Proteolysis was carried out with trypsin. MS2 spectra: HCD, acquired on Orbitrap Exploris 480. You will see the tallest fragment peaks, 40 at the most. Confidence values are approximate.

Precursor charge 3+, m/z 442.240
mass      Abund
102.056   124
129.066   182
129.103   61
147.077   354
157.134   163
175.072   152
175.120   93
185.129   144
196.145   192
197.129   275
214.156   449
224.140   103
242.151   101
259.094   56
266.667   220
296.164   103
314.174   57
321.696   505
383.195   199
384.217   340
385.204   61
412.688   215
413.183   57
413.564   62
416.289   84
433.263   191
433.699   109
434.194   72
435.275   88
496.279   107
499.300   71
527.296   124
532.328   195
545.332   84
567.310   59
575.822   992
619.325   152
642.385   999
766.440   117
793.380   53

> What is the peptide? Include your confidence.
SSPMRPHPLFR, 0.99

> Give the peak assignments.
| m/z | ion |
|---|---|
| 147.077 | a2 |
| 175.072 | b2 |
| 175.120 | y1 |
| 266.667 | y4++ |
| 384.217 | y9+++ |
| 385.204 | internal-PMR |
| 435.275 | y3 |
| 527.296 | y8++ |
| 532.328 | y4 |
| 567.310 | y9-NH3++ |
| 575.822 | y9++ |
| 766.440 | y6 |
| 793.380 | b7 |